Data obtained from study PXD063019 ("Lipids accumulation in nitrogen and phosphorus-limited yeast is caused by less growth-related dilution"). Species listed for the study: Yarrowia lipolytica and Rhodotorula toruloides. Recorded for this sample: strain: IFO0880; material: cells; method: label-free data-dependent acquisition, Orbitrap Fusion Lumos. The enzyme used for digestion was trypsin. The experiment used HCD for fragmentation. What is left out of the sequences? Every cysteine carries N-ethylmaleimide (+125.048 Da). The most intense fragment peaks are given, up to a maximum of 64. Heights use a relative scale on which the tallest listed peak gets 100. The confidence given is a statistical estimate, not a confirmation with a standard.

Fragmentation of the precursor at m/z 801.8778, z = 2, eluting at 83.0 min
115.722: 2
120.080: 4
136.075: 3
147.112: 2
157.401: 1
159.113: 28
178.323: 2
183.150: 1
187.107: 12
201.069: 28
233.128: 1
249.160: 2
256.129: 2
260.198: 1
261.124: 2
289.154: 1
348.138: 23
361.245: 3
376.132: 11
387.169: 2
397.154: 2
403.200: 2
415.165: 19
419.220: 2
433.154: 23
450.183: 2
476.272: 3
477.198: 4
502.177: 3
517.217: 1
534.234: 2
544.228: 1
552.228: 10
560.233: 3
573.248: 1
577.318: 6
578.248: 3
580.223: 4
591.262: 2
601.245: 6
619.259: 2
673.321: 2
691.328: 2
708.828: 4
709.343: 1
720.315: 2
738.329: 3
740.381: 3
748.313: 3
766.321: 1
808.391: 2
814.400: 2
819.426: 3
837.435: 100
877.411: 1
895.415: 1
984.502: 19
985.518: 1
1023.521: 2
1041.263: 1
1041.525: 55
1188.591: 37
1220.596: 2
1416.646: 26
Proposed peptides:
* SVCFGFPYTDTLK	firm
Modifications: only the fixed ones; Intensity explained: 84%; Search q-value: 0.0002; Precursor neutral mass: 1601.741 Da
Labelled peaks: 837.435 y7, 1041.525 y9, 1188.591 y10, 159.113 a2, 1416.646 y11, 348.138 CF-CO internal, 433.154 CFG internal, 415.165 b3, 984.502 y8, 187.107 b2, 376.132 CF internal, 601.245 b5-H2O, 577.318 y5, 708.828 y11++, 580.223 CFGF internal, 477.198 PYTD internal, 120.080 Imm-F, 740.381 y6, 819.426 y7-H2O, 361.245 y3, 476.272 y4, 136.075 Imm-Y, 748.313 b6-H2O, 578.248 PYTDT internal, 738.329 a6, 397.154 b3-H2O, 147.112 y1, 691.328 PYTDTL internal, 387.169 a3, 419.220 y7++, 619.259 b5, 1023.521 y9-H2O, 261.124 PY internal, 591.262 a5, 233.128 PY-CO internal, 766.321 b6, 260.198 y2